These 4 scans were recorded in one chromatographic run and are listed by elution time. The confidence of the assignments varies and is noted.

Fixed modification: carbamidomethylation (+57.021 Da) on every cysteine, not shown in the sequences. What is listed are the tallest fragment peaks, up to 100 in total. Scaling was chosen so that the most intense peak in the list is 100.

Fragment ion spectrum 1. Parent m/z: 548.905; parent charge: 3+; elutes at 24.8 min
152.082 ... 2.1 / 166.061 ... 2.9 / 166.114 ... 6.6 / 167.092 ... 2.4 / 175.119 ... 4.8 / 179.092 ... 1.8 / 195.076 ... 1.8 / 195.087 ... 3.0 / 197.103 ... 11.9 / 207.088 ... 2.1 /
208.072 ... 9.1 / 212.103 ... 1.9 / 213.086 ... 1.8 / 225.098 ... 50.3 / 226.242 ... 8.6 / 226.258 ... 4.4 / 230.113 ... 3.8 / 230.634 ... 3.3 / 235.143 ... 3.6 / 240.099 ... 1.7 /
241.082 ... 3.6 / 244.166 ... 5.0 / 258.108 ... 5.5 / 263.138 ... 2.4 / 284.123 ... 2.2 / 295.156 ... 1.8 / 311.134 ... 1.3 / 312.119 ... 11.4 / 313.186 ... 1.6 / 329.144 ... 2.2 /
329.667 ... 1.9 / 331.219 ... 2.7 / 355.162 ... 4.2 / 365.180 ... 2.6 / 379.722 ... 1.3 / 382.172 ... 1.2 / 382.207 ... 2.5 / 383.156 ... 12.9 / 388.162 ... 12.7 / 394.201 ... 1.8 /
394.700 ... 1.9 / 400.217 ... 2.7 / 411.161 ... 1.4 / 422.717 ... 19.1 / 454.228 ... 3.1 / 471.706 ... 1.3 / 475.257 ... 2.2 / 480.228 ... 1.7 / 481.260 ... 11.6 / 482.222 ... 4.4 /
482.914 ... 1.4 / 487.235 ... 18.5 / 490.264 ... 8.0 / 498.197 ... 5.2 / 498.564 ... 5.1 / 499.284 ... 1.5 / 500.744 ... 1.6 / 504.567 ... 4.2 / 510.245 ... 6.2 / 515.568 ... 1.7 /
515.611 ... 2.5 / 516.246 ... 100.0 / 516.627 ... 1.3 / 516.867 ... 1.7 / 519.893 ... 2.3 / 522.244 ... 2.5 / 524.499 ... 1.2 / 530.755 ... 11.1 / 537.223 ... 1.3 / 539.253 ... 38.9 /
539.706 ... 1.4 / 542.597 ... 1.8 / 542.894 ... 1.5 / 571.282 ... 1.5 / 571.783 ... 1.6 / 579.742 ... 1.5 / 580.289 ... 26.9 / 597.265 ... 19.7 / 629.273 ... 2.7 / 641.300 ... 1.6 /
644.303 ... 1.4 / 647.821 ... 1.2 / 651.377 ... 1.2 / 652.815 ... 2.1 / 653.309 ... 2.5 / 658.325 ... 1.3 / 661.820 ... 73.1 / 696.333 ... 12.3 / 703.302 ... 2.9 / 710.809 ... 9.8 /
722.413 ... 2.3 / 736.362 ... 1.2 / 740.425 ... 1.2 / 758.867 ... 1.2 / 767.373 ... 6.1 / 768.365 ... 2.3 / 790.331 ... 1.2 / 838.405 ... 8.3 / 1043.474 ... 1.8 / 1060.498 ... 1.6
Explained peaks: {"175.119": "y1 +R", "331.219": "y2 +R", "166.114": "y2++", "230.634": "y3++ +E", "295.156": "y4++ +E", "471.706": "y7++ +SVS[Phospho]", "579.742": "y9++ +TD", "629.273": "y10++ +V", "710.809": "y11++ +Y", "519.893": "y12+++ +H", "225.098": "b2 +SH", "388.162": "b3 +Y", "487.235": "b4 +V", "703.302": "b6 +TD", "790.331": "b7 +S", "658.325": "y5-H3PO4", "329.667": "y5-H3PO4++", "422.717": "y7-H3PO4++", "480.228": "y8-H3PO4++", "1060.498": "y9-H3PO4", "530.755": "y9-H3PO4++", "580.289": "y10-H3PO4++", "661.820": "y11-H3PO4++", "207.088": "b2-H2O", "197.103": "a2", "516.246": "parent-H3PO4+++", "235.143": "int. YV-CO", "263.138": "int. YV"}
Sequence: SHYVTDSVS[Phospho]EERR
Confidence: highly likely, 95%
Formula: C64H102N21O28P | Bonds covered: 10 of 12

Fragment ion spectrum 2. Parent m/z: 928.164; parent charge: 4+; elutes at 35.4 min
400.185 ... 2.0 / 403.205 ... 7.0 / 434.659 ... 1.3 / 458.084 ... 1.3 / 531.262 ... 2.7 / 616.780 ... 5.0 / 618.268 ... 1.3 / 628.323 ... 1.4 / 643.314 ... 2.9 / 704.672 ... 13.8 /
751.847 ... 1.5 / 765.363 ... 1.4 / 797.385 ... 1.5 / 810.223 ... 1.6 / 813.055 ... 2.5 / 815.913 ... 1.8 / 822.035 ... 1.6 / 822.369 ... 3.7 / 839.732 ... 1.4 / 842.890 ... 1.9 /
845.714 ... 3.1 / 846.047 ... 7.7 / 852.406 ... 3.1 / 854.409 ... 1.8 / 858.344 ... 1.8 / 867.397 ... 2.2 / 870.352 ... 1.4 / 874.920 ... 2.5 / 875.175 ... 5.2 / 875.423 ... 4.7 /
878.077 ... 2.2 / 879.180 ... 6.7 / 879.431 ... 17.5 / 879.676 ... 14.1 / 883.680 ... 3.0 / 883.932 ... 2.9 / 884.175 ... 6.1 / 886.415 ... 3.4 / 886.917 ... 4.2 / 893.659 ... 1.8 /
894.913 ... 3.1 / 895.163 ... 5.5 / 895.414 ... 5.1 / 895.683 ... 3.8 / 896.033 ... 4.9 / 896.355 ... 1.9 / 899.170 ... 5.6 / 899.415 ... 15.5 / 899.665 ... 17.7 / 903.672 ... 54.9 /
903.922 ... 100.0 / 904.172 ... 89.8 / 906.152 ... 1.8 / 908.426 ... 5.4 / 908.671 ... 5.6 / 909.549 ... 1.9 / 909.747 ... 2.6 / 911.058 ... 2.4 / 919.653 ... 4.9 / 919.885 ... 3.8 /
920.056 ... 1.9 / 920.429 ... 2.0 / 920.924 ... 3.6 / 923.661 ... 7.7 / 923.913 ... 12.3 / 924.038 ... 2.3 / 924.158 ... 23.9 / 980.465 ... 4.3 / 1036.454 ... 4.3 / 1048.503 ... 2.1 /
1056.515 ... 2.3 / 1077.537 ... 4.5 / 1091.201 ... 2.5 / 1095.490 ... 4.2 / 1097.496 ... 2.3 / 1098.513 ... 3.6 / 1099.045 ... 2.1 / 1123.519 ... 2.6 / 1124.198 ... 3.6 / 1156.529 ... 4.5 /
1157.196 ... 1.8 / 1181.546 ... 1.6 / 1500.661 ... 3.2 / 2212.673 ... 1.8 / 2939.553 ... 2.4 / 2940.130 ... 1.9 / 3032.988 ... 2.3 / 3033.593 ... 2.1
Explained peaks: {"852.406": "y8", "980.465": "y9 +Q", "1095.490": "y10 +D", "616.780": "y11++ +H", "886.415": "y16++", "643.314": "y17+++ +R", "1056.515": "y19++ +PS", "704.672": "y19+++", "822.035": "y22+++ +GNT[Phospho]", "845.714": "y23+++ +A", "867.397": "y32++++", "400.185": "b4", "1077.537": "b11-H3PO4", "1500.661": "b15-H3PO4", "920.924": "b18-H3PO4++", "903.672": "parent-H3PO4++++", "923.661": "parent-H2O++++", "923.913": "parent-NH3++++", "822.369": "y22+++ isotope", "846.047": "y23+++ isotope", "886.917": "y16++ isotope", "903.922": "parent-H3PO4++++ isotope", "904.172": "parent-H3PO4++++ 2nd isotope", "924.158": "parent-NH3++++ isotope"}
Sequence: NEGVIRPNGGT[Phospho]AGNT[Phospho]PSRPINSQHDQSTNQTSSK
Confidence: more likely than not, 80%

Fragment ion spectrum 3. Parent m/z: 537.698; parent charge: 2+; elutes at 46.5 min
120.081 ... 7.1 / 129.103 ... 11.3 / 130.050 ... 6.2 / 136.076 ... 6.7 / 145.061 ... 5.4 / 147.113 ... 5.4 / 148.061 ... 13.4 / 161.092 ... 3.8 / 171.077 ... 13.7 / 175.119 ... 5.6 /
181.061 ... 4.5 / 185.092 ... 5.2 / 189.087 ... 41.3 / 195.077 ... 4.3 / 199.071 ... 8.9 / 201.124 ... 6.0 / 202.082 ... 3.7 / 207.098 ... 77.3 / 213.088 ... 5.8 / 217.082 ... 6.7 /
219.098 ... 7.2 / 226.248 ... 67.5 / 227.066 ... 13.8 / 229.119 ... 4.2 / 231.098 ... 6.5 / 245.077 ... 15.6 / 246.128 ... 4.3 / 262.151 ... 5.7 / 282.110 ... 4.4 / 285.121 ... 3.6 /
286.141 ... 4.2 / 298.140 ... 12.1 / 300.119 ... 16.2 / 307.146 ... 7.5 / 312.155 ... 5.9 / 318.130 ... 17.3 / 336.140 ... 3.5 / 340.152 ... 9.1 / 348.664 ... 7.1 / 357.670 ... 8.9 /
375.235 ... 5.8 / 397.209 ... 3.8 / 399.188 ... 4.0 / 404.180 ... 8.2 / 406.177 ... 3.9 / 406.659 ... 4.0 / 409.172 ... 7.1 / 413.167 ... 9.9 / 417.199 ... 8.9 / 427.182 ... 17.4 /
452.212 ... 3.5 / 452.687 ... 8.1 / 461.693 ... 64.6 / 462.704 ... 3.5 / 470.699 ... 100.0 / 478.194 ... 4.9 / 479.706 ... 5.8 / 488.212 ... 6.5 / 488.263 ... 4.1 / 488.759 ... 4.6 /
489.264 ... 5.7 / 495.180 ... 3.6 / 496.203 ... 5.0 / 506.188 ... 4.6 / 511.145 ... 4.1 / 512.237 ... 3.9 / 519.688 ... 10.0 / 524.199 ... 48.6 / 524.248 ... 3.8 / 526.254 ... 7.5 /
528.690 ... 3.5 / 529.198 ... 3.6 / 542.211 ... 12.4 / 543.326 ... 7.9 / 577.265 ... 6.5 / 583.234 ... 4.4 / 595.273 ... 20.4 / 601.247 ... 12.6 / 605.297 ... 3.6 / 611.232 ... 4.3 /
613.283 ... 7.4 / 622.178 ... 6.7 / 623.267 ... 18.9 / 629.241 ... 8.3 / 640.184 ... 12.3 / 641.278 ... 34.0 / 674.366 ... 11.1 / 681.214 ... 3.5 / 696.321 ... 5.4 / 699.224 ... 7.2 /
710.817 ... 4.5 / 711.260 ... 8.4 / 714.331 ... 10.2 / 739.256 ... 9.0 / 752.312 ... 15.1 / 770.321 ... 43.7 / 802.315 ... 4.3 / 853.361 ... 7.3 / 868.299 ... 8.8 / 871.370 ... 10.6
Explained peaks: {"207.098": "y2 +TS", "336.140": "y3 +E", "245.077": "b2 +ED", "640.184": "b5 +LS[Phospho]D", "739.256": "b6 +V", "868.299": "b7 +E", "189.087": "y2-H2O", "318.130": "y3-H2O", "417.199": "y4-H2O", "699.224": "y6-H2O", "227.066": "b2-H2O", "340.152": "b3-H2O", "427.182": "b4-H3PO4", "542.211": "b5-H3PO4", "622.178": "b5-H2O", "641.278": "b6-H3PO4", "770.321": "b7-H3PO4", "871.370": "b8-H3PO4", "217.082": "a2", "711.260": "a6", "528.690": "parent-H2O++", "511.145": "int. DLS[Phospho]D"}
Sequence: EDLS[Phospho]DVETS
Confidence: almost certain, 99%
Formula: C39H64N9O24P | Bonds covered: 4 of 8

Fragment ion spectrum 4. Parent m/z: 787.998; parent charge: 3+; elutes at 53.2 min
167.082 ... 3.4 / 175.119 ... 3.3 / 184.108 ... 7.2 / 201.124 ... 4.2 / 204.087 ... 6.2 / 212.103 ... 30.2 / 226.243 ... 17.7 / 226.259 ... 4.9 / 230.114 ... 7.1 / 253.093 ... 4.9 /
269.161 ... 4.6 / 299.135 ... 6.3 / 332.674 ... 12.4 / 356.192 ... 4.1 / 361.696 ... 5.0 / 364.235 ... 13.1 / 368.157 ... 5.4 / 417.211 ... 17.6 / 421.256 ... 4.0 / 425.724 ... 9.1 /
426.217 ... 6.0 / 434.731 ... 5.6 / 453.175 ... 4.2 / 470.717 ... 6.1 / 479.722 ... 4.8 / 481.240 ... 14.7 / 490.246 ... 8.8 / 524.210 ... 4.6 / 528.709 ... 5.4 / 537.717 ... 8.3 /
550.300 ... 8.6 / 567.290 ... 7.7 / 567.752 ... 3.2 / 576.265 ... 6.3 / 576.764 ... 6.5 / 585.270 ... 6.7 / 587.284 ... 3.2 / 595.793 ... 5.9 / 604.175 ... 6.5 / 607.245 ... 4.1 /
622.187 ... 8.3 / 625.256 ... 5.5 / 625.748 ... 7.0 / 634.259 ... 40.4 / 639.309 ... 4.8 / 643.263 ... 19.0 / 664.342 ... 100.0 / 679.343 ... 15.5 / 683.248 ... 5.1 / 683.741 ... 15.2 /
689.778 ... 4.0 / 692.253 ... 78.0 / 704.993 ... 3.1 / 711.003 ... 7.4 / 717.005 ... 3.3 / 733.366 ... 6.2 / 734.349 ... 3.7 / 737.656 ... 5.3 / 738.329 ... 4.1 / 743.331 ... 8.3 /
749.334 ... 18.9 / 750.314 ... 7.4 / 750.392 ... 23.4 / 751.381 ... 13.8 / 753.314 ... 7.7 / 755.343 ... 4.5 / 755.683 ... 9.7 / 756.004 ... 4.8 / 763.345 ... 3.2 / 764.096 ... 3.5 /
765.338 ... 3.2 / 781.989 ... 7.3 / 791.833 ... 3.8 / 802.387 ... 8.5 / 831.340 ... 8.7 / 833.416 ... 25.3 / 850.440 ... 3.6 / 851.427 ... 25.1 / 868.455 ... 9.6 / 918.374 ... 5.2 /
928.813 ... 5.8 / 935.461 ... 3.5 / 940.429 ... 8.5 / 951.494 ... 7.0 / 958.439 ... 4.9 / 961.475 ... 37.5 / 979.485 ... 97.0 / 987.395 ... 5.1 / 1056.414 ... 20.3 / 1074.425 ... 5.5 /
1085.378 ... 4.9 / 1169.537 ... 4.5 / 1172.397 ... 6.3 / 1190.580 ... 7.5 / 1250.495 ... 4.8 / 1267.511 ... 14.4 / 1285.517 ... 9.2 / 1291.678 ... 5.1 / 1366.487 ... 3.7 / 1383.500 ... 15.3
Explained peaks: {"269.161": "y2 +HL", "356.192": "y3 +S", "567.290": "y5 +PN", "664.342": "y6 +P", "332.674": "y6++", "831.340": "y7 +S[Phospho]", "918.374": "y8 +S", "1085.378": "y9 +S[Phospho]", "1172.397": "y10 +S", "1383.500": "y12 +PN", "692.253": "y12++", "364.235": "b3 +LLH", "421.256": "b4 +G", "550.300": "b5 +E", "679.343": "b6 +E", "851.427": "b8 +AT", "426.217": "b8++", "979.485": "b9 +Q", "490.246": "b9++", "1190.580": "b11 +PN", "595.793": "b11++", "639.309": "b12++ +S", "733.366": "y7-H3PO4", "987.395": "y9-H3PO4", "1074.425": "y10-H3PO4", "537.717": "y10-H3PO4++", "1285.517": "y12-H3PO4", "643.263": "y12-H3PO4++", "683.248": "y12-H2O++", "683.741": "y12-NH3++", "833.416": "b8-H2O", "417.211": "b8-H2O++", "961.475": "b9-H2O", "481.240": "b9-H2O++", "587.284": "b11-NH3++", "951.494": "a9", "755.343": "parent-H3PO4+++", "781.989": "parent-H2O+++", "184.108": "int. PN-CO", "212.103": "int. PN", "230.114": "int. TQ", "299.135": "int. PNS", "453.175": "int. HGEE", "755.683": "parent-H3PO4+++ isotope"}
Sequence: LLHGEEATQPNSS[Phospho]SS[Phospho]PPNSHL
Confidence: more likely than not, 80%
Lower-ranked matches: LLHGEEATQPNSS[Phospho]S[Phospho]SPPNSHL (less likely, 10%)
Positional isomers that this scan does not fully resolve.

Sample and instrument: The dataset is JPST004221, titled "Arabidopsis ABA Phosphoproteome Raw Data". Derived from Arabidopsis thaliana. Recorded for this sample: strain: Col-0; genotype: wild type; material: shoot; treatment: abscisic acid (ABA); dose: 50 µM; time: 90 min; extract: phosphopeptide enrichment (HAMMOC). Protease: trypsin. The spectra come from Q Exactive, and fragmentation was by HCD.